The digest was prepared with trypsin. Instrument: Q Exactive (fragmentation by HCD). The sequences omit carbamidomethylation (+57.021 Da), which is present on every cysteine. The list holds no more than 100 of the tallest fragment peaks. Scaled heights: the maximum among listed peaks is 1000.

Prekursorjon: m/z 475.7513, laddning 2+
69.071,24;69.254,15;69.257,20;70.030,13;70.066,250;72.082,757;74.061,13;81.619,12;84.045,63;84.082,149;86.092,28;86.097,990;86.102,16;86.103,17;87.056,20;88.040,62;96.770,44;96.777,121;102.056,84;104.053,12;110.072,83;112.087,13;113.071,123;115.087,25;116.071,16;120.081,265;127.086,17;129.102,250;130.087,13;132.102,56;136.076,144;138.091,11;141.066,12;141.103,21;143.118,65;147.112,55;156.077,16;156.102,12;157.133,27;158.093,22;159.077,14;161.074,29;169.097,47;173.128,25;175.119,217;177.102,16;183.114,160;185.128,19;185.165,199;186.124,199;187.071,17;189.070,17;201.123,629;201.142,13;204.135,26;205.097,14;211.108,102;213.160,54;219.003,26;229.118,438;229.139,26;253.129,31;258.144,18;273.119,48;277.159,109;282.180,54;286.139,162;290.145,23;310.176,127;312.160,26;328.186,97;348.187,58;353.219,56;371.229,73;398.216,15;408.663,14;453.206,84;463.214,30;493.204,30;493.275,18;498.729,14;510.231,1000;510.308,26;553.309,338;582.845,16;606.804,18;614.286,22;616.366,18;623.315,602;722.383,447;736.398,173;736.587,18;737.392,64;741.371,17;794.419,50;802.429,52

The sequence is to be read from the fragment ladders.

The precursor m/z of 475.7513 at charge 2+ translates to a neutral mass of 949.488 Da.

y series | from C-terminus | start H2O + H+ (19.018):
y1 175.119: +156.101 = R
y2 290.145: +115.026 = D
y3 453.206: +163.061 = Y
y4 510.231: +57.025 = G
y5 623.315: +113.084 = L/I
y6 722.383: +99.068 = V
From the final y ion to the whole peptide (MH+): 228.11 = a gap, perhaps D + L/I, or E + V, or M + P

b ions: N-terminus first, starting mass one proton (1.007):
b2 229.118: +228.111 = a gap, perhaps D + L/I, or E + V, or M + P
b3 328.186: +99.068 = V

The steps fix (228.111 Da)VLGYDR, where a mass stands for residues that they leave open. Leu and Ile weigh the same, so both are written L.

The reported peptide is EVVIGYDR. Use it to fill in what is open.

Gap 228.111 -> EV (228.111)
Whole peptide: calculated 949.487 Da, measured 949.488.

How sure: high
Peak assignments:
| m/z | ion |
|---|---|
| 175.119 | y1 |
| 290.145 | y2 |
| 453.206 | y3 |
| 510.231 | y4 |
| 623.315 | y5 |
| 312.160 | y5 2+ |
| 722.383 | y6 |
| 229.118 | b2 |
| 328.186 | b3 |
| 158.093 | y1-NH3 |
| 273.119 | y2-NH3 |
| 493.204 | y4-NH3 |
| 211.108 | b2-H2O |
| 310.176 | b3-H2O |
| 102.056 | a1 |
| 201.123 | a2 |
| 185.165 | VI-CO internal |
| 213.160 | VI internal |
| 72.082 | Imm-V |
| 84.045 | Imm-E-H2O |
| 86.097 | Imm-L/I |
| 88.040 | Imm-D |
| 112.087 | Imm-R-NH3 |
| 136.076 | Imm-Y |